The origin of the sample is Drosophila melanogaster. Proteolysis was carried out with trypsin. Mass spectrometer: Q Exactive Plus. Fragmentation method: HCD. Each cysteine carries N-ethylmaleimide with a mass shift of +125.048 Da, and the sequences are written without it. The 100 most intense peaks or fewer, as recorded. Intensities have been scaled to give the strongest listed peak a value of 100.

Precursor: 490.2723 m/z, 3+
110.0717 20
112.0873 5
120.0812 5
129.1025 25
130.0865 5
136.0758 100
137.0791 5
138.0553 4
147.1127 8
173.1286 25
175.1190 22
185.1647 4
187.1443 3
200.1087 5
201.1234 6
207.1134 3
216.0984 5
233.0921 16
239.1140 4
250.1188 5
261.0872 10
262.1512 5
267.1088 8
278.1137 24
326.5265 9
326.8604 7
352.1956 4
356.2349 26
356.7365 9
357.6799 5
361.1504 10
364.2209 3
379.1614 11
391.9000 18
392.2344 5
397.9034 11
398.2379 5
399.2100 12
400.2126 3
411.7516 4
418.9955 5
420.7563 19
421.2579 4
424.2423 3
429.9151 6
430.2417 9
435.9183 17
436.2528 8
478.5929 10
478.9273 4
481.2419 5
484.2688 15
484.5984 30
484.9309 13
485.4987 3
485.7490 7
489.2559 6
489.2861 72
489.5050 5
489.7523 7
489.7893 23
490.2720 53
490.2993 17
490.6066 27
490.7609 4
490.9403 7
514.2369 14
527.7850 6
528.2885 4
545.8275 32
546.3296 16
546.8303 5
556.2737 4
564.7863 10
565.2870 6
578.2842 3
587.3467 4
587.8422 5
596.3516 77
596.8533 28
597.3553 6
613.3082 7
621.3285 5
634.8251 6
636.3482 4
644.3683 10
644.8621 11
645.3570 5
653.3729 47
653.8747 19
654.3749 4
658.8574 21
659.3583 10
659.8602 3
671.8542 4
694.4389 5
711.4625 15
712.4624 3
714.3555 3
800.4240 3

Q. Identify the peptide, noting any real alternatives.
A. YNTLHEPLGIRR
Conf.: confident
Competing matches: none

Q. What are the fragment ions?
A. 110.0717 (Imm-H) | 112.0873 (Imm-R-NH3) | 136.0758 (Imm-Y) | 137.0791 (Imm-Y 13C) | 175.1190 (y1) | 216.0984 (internal NT) | 239.1140 (internal HE-CO) | 250.1188 (a2) | 261.0872 (b2-NH3) | 267.1088 (internal HE) | 278.1137 (b2) | 352.1956 (internal TLH) | 356.2349 (y6^2) | 356.7365 (y6^2 13C) | 361.1504 (b3-H2O) | 364.2209 (y9^3) | 379.1614 (b3) | 397.9034 (y10^3) | 398.2379 (y10^3 13C) | 411.7516 (y7-H2O^2) | 420.7563 (y7^2) | 421.2579 (y7^2 13C) | 435.9183 (y11^3) | 436.2528 (y11^3 13C) | 481.2419 (internal TLHE) | 484.2688 (parent-H2O^3) | 484.5984 (parent-NH3^3) | 484.9309 (parent-NH3^3 13C) | 490.2720 (parent^3) | 490.6066 (parent^3 13C) | 490.9403 (parent^3 13C2) | 545.8275 (y9^2) | 546.3296 (y9^2 13C) | 546.8303 (y9^2 13C2) | 587.3467 (y10-H2O^2) | 587.8422 (y10-NH3^2) | 596.3516 (y10^2) | 596.8533 (y10^2 13C) | 597.3553 (y10^2 13C2) | 644.3683 (y11-H2O^2) | 644.8621 (y11-NH3^2) | 653.3729 (y11^2) | 653.8747 (y11^2 13C) | 654.3749 (y11^2 13C2) | 694.4389 (y6-NH3) | 711.4625 (y6) | 712.4624 (y6 13C)